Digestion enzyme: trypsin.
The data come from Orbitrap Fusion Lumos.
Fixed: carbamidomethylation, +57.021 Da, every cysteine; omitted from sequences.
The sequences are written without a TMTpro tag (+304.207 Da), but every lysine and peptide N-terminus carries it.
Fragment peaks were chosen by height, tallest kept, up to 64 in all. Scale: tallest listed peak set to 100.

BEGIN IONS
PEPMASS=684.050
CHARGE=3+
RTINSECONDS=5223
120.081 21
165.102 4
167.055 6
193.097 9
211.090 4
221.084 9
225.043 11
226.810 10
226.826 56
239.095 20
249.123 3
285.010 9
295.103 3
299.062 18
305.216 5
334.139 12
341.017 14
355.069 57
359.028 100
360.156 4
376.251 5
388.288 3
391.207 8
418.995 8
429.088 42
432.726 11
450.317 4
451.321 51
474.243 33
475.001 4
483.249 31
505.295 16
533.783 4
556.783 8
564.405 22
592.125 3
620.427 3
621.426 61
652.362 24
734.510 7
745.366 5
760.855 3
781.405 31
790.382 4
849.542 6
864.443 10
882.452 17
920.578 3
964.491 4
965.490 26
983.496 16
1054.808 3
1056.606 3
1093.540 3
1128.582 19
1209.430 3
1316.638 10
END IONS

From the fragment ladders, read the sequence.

For precursor m/z 684.050 and charge 3+: neutral mass 2049.128 Da.

y ladder (C-terminus first), start = water + proton (19.018):
y1 451.321: +432.303 = K(+304.21)
y2 564.405: +113.084 = L/I
y3 621.426: +57.021 = G
y4 734.510: +113.084 = L/I
y5 849.542: +115.032 = D
y6 920.578: +71.036 = A
End of the y ladder to MH+: 1129.56 = a gap that this step does not resolve

Stepping through the b ions from the N-terminus, beginning from a proton (1.007):
b1 376.251: +375.244 = A with the terminal +304.21
b2 505.295: +129.044 = E
b3 652.362: +147.067 = F
b4 781.405: +129.043 = E
b5 882.452: +101.047 = T
b6 983.496: +101.044 = T
b? 1316.638: +333.142 = a gap that may be F + W (this step gives no order)

From b 983.496, y 920.578 and the neutral mass: 147.07 = F

Answer: the peptide is AEFETTFADLGLK, with calculated mass 2049.128 Da. These steps cannot tell L from I.

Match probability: 0.99
Identified fragments:
120.081	immonium F
305.216	intact tag
334.139	int FAD
376.251	b1
451.321	y1
505.295	b2
564.405	y2
621.426	y3
652.362	b3
734.510	y4
781.405	b4
849.542	y5
864.443	b5-H2O
882.452	b5
920.578	y6
965.490	b6-H2O
983.496	b6
1316.638	b9